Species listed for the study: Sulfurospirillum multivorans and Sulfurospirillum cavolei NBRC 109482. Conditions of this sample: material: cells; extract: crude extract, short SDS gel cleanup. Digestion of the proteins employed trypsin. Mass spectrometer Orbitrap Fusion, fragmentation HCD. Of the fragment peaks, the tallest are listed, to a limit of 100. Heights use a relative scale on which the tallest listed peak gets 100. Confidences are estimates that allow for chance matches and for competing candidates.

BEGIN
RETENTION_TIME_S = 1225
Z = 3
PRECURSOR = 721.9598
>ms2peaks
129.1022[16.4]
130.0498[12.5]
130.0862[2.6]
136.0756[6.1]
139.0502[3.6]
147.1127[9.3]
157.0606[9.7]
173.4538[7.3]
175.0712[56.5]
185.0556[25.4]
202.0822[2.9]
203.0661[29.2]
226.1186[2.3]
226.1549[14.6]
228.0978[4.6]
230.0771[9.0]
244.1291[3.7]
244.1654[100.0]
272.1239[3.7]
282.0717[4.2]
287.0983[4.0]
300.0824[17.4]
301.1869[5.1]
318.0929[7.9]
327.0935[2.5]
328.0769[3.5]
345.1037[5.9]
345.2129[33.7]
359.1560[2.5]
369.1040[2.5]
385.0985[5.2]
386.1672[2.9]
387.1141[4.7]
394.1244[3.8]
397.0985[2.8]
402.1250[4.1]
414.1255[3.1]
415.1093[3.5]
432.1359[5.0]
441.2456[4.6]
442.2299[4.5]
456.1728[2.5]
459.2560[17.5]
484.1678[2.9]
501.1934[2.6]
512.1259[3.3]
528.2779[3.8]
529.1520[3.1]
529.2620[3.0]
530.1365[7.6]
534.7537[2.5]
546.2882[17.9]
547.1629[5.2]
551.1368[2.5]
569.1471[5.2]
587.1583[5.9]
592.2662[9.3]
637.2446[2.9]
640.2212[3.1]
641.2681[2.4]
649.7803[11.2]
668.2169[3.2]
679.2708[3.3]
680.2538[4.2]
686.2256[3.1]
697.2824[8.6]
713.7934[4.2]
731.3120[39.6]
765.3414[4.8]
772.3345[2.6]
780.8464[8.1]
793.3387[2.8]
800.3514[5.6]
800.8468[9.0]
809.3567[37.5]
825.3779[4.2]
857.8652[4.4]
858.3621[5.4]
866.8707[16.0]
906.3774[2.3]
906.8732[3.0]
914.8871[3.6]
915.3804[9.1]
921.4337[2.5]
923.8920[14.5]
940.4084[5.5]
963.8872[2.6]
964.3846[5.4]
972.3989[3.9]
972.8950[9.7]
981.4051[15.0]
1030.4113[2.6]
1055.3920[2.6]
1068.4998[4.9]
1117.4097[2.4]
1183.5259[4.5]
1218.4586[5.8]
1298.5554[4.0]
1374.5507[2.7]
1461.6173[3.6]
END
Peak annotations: 147.11 y1 +K; 244.17 y2 +P; 345.21 y3 +T; 459.26 y4 +N; 546.29 y5 +S; 697.28 y6 +C(+47.98); 825.38 y7 +K; 940.41 y8 +D; 1068.50 y9 +K; 534.75 y9^2; 1183.53 y10 +D; 592.27 y10^2; 1298.56 y11 +D; 649.78 y11^2; 1461.62 y12 +Y; 731.31 y12^2; 780.85 y13^2 +V; 809.36 y14^2 +G; 866.87 y15^2 +D; 923.89 y16^2 +N; 981.41 y17^2 +D; 203.07 b2 +DS; 318.09 b3 +D; 432.14 b4 +N; 547.16 b5 +D; 129.10 y1-H2O; 130.09 y1-NH3; 226.15 y2-H2O; 441.25 y4-H2O; 442.23 y4-NH3; 528.28 y5-H2O; 529.26 y5-NH3; 679.27 y6-H2O; 680.25 y6-NH3; 641.27 y11-NH3^2; 772.33 y13-NH3^2; 800.35 y14-H2O^2; 800.85 y14-NH3^2; 857.87 y15-H2O^2; 858.36 y15-NH3^2; 914.89 y16-H2O^2; 915.38 y16-NH3^2; 972.40 y17-H2O^2; 972.90 y17-NH3^2; 185.06 b2-H2O; 300.08 b3-H2O; 414.13 b4-H2O; 415.11 b4-NH3; 529.15 b5-H2O; 530.14 b5-NH3; 587.16 b6-NH3; 686.23 b7-NH3; 175.07 a2; 202.08 int. SN; 230.08 int. DN; 244.13 int. DK; 272.12 int. DGV; 287.10 int. NDG; 345.10 int. DND; 359.16 int. DDK; 386.17 int. NDGV; 394.12 int. YDD; 402.13 int. DNDG; 136.08 Y immonium
Possible identities:
- DSDNDGVYDDKDKC(+47.98)SNTPK | 90%
Molecular formula: C84H130N24O41S
Theoretical neutral mass: 2162.8546 Da
Explained intensity: 83%
Bonds covered: 17 of 18
Protein match: Outer membrane peptidoglycan-binding protein (SMUL_2633, A0AA86ANZ5)
Measured neutral mass: 2162.858 Da
Stretches of unproven order: D1-S2